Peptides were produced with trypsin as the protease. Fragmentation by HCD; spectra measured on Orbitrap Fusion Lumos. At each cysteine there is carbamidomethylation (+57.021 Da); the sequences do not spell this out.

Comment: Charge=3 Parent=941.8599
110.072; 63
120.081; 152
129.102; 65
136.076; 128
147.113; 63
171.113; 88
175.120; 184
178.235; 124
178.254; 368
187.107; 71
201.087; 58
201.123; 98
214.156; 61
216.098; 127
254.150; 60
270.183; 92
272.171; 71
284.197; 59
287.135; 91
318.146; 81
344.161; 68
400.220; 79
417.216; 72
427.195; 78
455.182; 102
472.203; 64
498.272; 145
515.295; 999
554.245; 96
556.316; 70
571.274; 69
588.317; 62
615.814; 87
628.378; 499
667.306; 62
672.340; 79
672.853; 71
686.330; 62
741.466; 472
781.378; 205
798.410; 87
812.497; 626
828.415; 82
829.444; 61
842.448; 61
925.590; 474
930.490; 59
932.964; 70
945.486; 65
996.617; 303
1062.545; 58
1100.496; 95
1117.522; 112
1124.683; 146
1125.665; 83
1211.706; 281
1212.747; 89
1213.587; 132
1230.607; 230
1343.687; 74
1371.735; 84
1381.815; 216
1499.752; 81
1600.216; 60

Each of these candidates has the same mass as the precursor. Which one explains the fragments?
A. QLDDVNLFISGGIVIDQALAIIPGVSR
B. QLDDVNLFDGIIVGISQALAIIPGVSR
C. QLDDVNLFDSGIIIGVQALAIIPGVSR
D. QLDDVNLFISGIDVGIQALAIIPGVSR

Answer B: QLDDVNLFDGIIVGISQALAIIPGVSR. Matched b and y ions by option: 12 for A, 18 for B, 12 for C and 12 for D.

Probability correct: 99%
Ion assignments:
175.120 → y1+
515.295 → y5+
628.378 → y6+
741.466 → y7+
812.497 → y8+
925.590 → y9+
996.617 → y10+
1124.683 → y11+
1211.706 → y12+
1381.815 → y14+
472.203 → b4+
571.274 → b5+
798.410 → b7+
945.486 → b8+
1117.522 → b10+
1230.607 → b11+
1343.687 → b12+
1499.752 → b14+
498.272 → y5-NH3+
455.182 → b4-NH3+
554.245 → b5-NH3+
667.306 → b6-H2O+
781.378 → b7-NH3+
1100.496 → b10-NH3+
1213.587 → b11-NH3+
214.156 → a2+
171.113 → internal GI
187.107 → internal VS
201.123 → internal IS
216.098 → internal SQ
254.150 → internal PGV
270.183 → internal IVG
284.197 → internal GII
287.135 → internal SQA
400.220 → internal ISQA
120.081 → imm. F